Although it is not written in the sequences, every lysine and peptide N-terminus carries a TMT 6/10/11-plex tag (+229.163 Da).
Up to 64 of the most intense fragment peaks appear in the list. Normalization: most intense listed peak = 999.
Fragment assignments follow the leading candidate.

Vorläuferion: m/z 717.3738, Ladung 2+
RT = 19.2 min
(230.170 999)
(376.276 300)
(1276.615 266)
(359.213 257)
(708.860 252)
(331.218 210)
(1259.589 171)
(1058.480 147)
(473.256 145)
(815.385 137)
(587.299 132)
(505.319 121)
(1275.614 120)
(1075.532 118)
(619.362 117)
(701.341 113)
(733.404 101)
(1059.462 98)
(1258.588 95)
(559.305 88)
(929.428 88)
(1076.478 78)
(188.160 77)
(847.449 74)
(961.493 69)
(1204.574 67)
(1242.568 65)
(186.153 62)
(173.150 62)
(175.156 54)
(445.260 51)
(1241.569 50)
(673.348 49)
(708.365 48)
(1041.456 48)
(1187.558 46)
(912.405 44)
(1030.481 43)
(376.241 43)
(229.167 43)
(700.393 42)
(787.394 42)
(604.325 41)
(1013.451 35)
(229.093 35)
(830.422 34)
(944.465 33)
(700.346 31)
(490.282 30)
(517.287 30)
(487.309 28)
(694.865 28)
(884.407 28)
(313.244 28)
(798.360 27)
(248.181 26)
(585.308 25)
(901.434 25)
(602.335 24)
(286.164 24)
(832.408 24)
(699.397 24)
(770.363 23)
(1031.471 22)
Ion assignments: 376.28: y1 +K, 505.32: y2 +E, 619.36: y3 +N, 733.40: y4 +N, 847.45: y5 +N, 961.49: y6 +N, 1075.53: y7 +N, 359.21: b1 +E, 473.26: b2 +N, 587.30: b3 +N, 701.34: b4 +N, 815.39: b5 +N, 929.43: b6 +N, 1058.48: b7 +E, 487.31: y2-H2O, 602.34: y3-NH3, 830.42: y5-NH3, 944.47: y6-NH3, 798.36: b5-NH3, 912.41: b6-NH3, 331.22: a1, 445.26: a2, 559.31: a3, 673.35: a4, 787.39: a5, 901.43: a6, 1030.48: a7, 708.37: p-H2O++, 708.86: p-NH3++, 229.09: int. NN, 230.17: whole tag
Proposed sequence: ENNNNNEK, near certain
Modifications: only the fixed ones; Chemical formula: C52[13C]8H98N16[15N]2O22; Calculated monoisotopic mass: 1432.7312 Da; Error: +1.3 ppm; Share of listed intensity explained: 67%; Backbone bonds with an ion: 7 of 7; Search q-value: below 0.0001; From protein: Coilin (COIL, P38432); Precursor neutral mass: 1432.733 Da; Residues the ladder does not order: none

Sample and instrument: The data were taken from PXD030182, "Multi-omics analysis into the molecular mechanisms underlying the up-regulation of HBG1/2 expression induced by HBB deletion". The sample was taken from Homo sapiens. The study asks how homozygous knockout of HBB in the human erythroid progenitor cell line HUDEP2 leads to up-regulation of HBG1/2 (fetal globin). Wild-type and HBB-knockout cells (three biological replicates each) were compared by ATAC-seq, RNA-seq, TMT-labelled proteomics and TiO2-enriched phosphoproteomics. The peptides result from digestion with trypsin. The instrument in this experiment was LTQ Orbitrap; ions were fragmented by HCD.